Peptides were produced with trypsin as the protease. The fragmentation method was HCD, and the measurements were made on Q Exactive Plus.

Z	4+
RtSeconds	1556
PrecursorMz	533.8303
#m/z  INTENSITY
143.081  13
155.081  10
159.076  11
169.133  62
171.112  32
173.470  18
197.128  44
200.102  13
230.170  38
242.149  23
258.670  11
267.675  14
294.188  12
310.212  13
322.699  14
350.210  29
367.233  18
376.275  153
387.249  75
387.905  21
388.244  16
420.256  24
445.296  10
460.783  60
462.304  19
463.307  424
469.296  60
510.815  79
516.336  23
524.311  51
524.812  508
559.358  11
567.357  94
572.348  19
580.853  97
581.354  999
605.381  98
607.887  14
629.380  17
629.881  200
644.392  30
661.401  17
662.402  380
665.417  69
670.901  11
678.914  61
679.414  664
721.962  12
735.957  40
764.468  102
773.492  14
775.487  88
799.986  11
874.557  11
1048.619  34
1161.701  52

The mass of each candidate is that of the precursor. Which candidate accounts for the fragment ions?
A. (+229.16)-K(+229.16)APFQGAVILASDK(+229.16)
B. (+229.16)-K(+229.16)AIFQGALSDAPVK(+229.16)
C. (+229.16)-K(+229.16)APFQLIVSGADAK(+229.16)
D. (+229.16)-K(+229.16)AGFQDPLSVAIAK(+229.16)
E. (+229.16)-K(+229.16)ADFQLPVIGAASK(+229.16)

Best fit: E
Ion types: b and y; matched: 2 for A, 1 for B, 2 for C, 1 for D and 20 for E.

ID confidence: 0.99
Labelled peaks:
143.081 → internal AA
159.076 → internal AS
169.133 → internal PV-CO
171.112 → internal IG
197.128 → internal PV
200.102 → internal GAA
230.170 → tag ion
242.149 → internal QL
258.670 → y3-H2O++
267.675 → y3++
294.188 → y4-H2O++
310.212 → internal LPV
322.699 → y5-H2O++
367.233 → internal PVIG
376.275 → y1
387.249 → b3++
388.244 → y6++
445.296 → y2-H2O
460.783 → b4++
463.307 → y2
516.336 → y3-H2O
524.812 → b5++
572.348 → b6-H2O++
581.354 → b6++
605.381 → y4
629.881 → b7++
644.392 → y5-H2O
662.402 → y5
670.901 → b8-NH3++
679.414 → b8++
735.957 → b9++
764.468 → b10++
773.492 → b3
775.487 → y6
799.986 → b11++
874.557 → y7
1048.619 → b5
1161.701 → b6